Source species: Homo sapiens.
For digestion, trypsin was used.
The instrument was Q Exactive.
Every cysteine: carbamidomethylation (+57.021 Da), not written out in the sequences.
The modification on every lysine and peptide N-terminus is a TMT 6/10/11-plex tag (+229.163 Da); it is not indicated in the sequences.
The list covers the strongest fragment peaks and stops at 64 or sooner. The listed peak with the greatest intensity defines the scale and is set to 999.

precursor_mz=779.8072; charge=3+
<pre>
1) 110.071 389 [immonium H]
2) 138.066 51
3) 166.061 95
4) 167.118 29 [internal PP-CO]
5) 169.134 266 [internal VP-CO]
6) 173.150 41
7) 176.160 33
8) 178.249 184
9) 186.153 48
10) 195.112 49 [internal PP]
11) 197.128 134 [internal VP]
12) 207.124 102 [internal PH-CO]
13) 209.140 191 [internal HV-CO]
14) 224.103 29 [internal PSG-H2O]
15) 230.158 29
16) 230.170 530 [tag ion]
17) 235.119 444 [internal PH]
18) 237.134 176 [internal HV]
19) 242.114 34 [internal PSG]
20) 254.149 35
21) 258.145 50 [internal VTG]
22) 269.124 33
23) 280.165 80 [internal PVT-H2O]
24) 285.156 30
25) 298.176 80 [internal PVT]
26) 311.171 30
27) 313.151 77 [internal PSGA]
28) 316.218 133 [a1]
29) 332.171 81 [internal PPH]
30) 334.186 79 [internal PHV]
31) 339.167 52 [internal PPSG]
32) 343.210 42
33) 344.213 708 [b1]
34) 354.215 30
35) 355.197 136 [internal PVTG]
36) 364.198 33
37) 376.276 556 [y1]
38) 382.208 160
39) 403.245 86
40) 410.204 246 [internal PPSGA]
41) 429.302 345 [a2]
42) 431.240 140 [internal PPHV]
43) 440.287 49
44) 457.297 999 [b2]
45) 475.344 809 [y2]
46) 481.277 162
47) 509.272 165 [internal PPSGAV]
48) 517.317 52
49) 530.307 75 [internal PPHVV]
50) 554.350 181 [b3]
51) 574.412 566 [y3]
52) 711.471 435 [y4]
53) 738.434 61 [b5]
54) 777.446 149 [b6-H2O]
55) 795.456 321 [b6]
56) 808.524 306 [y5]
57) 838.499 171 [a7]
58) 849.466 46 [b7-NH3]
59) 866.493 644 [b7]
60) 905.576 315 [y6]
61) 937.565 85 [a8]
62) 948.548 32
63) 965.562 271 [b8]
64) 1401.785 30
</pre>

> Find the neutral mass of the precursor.
Evaluating 3 × (m/z − 1.00728) gives 2336.400 Da.

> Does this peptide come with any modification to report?
No, none.

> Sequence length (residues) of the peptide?
It has 19 residues.

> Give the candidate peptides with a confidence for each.
NLPPSGAVPVTGIPPHVVK, 99%

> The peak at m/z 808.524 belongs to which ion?
Peak at m/z 808.524, assigned y5: the last 5 residues (PHVVK), charge 1+.

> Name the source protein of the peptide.
Ras GTPase-activating protein-binding protein 1 (G3BP1, Q13283), residues 258 to 276.

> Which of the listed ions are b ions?
b1, b2, b3, b5, b6, b7 and b8.